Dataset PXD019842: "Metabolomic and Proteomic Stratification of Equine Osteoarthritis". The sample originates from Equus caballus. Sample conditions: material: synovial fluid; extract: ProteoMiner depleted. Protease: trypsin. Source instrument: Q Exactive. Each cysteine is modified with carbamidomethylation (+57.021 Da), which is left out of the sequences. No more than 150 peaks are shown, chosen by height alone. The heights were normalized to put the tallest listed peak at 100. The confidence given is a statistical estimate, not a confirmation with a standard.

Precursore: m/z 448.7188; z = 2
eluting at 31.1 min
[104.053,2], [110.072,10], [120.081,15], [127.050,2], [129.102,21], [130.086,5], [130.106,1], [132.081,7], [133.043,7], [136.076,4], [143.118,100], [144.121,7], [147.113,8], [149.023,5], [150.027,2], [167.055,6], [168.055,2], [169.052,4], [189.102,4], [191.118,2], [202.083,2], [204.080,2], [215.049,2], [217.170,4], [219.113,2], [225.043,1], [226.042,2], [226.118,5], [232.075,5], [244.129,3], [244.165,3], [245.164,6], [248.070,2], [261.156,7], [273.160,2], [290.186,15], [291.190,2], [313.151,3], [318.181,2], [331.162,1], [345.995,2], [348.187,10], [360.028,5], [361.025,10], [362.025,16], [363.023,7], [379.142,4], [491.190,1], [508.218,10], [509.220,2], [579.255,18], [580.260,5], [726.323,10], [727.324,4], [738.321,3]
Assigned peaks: 147.113 [y1 +K] | 261.156 [b2 +IF] | 348.187 [b3 +S] | 508.218 [b4 +C] | 129.102 [y1-H2O] | 130.086 [y1-NH3] | 244.129 [y2-NH3] | 120.081 [Imm-F] | 133.043 [Imm-C(cam)] | 130.106 [y1-H2O 13C] | 509.220 [b4 13C]
Possible identities:
1. IFSCQNK	0.90
Modifications: only the fixed ones; Molecular formula: C38H61N11O12S; Calculated mass: 895.4222 Da; Species: Equus caballus